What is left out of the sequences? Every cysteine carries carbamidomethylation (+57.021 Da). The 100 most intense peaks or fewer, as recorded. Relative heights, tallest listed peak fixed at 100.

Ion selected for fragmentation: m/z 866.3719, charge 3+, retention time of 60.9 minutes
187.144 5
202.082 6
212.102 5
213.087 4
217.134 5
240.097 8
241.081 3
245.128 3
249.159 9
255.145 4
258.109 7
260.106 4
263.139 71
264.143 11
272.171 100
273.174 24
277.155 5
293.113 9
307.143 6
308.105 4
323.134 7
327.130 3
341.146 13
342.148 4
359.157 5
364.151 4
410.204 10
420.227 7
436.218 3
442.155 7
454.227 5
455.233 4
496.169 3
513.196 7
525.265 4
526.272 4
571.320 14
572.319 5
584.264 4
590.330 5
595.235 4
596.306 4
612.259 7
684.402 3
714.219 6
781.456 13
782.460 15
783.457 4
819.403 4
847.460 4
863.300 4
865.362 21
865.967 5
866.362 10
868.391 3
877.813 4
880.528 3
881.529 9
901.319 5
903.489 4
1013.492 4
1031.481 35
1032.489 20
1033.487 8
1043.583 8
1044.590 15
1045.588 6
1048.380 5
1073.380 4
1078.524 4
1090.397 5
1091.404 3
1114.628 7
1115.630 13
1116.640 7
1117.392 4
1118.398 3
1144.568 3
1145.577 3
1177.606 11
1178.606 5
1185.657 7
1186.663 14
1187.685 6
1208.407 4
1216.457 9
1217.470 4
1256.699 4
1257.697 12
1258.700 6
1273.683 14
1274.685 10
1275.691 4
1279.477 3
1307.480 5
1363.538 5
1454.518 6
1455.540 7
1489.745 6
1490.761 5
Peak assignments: y2 at 307.143, y3 at 420.227, y5 at 590.330, y7 at 819.403, y7^2+ at 410.204, y9 at 1031.481, y10 at 1144.568, b9 at 1090.397, b2-18 at 241.081, b6-18 at 714.219, b9-17 at 1073.380, y9 13C at 1032.489, y9 13C2 at 1033.487, b9 13C at 1091.404, y10 13C at 1145.577
Suggested sequence: EEEDNDVCVYEALPDNDAVLCK (highly likely, 90%)
Elemental formula: C107H165N27O44S2 | Theoretical neutral mass: 2596.0945 Da | Mass error: -0.2 ppm | Cleavages seen: 7 of 21 | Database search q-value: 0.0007 | Order not shown by the fragments: E1-V9, Y10-A12, P14-D15, N16-D17, A18-V19, C21-K22

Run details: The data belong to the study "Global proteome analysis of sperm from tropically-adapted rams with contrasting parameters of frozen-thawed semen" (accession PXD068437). The biological source of the sample is Ovis aries. Conditions of this sample: strain: hair sheep. Enzyme used for proteolysis: trypsin. Note that the instrument was Q Exactive Plus.